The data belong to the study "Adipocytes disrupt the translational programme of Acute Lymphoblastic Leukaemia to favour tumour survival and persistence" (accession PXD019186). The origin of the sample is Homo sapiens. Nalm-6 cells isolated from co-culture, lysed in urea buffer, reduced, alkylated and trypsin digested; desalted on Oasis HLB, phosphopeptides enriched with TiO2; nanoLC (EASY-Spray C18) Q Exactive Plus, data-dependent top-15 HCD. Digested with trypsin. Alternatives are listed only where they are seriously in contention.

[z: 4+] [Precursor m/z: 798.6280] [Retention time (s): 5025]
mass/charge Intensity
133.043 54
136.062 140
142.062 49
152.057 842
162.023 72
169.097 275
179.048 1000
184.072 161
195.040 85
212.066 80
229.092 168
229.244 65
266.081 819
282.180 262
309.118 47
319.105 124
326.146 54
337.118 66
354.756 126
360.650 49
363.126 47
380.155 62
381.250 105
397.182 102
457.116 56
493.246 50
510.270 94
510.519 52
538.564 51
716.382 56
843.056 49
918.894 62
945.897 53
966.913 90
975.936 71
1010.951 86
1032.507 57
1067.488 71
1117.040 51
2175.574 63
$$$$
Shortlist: {"NNPAIVIIGNNGQIHYDHQNDGASQALASC[+57.0215]": "uncertain, 60%"}
Fragment matches:
133.043,imm(C(cam))
169.097,PA internal
179.048,y1
212.066,b2-NH3
229.092,b2
266.081,y2
282.180,PAI internal
309.118,b3-NH3
319.105,y3-H2O
326.146,b3
337.118,y3
380.155,b4-NH3
381.250,PAIV internal
397.182,b4
510.270,b5